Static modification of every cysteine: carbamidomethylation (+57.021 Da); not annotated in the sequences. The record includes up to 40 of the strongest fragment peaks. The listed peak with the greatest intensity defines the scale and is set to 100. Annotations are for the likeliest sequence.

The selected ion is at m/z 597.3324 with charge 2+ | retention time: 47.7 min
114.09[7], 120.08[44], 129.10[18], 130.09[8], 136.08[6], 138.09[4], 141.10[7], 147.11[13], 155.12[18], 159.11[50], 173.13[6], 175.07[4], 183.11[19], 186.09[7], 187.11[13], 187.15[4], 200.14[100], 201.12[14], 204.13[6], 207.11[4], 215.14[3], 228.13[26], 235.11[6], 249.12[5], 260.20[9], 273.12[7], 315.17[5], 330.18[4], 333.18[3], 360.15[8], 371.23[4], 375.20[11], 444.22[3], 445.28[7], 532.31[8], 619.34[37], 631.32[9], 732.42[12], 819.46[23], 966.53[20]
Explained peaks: F immonium at 120.08; y1-H2O at 129.10; y1-NH3 at 130.09; y1 at 147.11; SI-CO internal at 173.13; SS internal at 175.07; SI-H2O internal at 183.11; GQ internal at 186.09; a2 at 200.14; SI internal at 201.12; FS-CO internal at 207.11; b2 at 228.13; FS internal at 235.11; y2 at 260.20; SGQ internal at 273.12; SSGQ internal at 360.15; y3-NH3 at 371.23; b3 at 375.20; b4-H2O at 444.22; y4 at 445.28; y5 at 532.31; y6 at 619.34; y7 at 732.42; y8 at 819.46; y9 at 966.53
Suggested sequence: NLFSISSGQLK - confident, 99%
PTMs: none
Formula: C53H88N14O17
Theoretical neutral mass: 1192.6452 Da
Intensity explained: 74%
Cleavages seen: 8 of 10
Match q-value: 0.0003
Protein match: Polymer-forming cytoskeletal protein (TPE_1426, S6A3X0)
Location: 122-132
Stretches of unproven order: N1-L2, G8-Q9

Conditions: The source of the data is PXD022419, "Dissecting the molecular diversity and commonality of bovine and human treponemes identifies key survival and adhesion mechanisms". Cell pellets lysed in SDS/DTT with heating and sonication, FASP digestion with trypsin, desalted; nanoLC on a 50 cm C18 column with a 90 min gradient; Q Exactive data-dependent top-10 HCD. Experimental condition: organism: Treponema pedis; material: cell pellet. Proteins were digested with trypsin. Which instrument? Q Exactive.